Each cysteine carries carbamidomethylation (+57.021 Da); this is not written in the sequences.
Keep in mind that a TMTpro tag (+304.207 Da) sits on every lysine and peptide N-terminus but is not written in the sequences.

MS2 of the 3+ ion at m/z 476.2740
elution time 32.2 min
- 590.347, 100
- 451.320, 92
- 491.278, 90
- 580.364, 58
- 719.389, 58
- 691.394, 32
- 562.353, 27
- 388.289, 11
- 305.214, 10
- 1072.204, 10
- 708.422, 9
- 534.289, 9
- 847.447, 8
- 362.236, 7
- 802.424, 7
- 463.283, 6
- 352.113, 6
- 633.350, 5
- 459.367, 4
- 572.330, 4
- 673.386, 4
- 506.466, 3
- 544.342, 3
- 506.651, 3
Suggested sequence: GEVEQEK
Confidence in the match: very strong, 99%
Elemental formula: C49[13C]14H105N11[15N]4O21
Calculated monoisotopic mass: 1425.7961 Da
Precursor error: +2.9 ppm
Explained intensity: 88%
Cleavages seen: 6 of 6
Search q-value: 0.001
Organism: Homo sapiens
Fragment annotation:
- 590.347, 100 = b(3)
- 451.320, 92 = y(1)
- 491.278, 90 = b(2)
- 580.364, 58 = y(2)
- 719.389, 58 = b(4)
- 691.394, 32 = y(3)-NH3
- 562.353, 27 = a(3)
- 388.289, 11 = unassigned
- 305.214, 10 = tag ion
- 1072.204, 10 = unassigned
- 708.422, 9 = y(3)
- 534.289, 9 = unassigned
- 847.447, 8 = b(5)
- 362.236, 7 = b(1)
- 802.424, 7 = unassigned
- 463.283, 6 = a(2)
- 352.113, 6 = unassigned
- 633.350, 5 = unassigned
- 459.367, 4 = unassigned
- 572.330, 4 = unassigned
- 673.386, 4 = unassigned
- 506.466, 3 = unassigned
- 544.342, 3 = unassigned
- 506.651, 3 = unassigned

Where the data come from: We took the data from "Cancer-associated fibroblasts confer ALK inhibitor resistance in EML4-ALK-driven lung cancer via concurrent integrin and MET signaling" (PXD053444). The sample was prepared from Homo sapiens. Experimental condition: run type: fraction series; extract: whole proteome (no phospho-enrichment); tmt channels: vehicle (DMSO) or ALK inhibitor (AL1), monoculture or coculture with fibroblasts, 4 replicates each; fraction: 05. enzyme=trypsin. These spectra were measured on Q Exactive.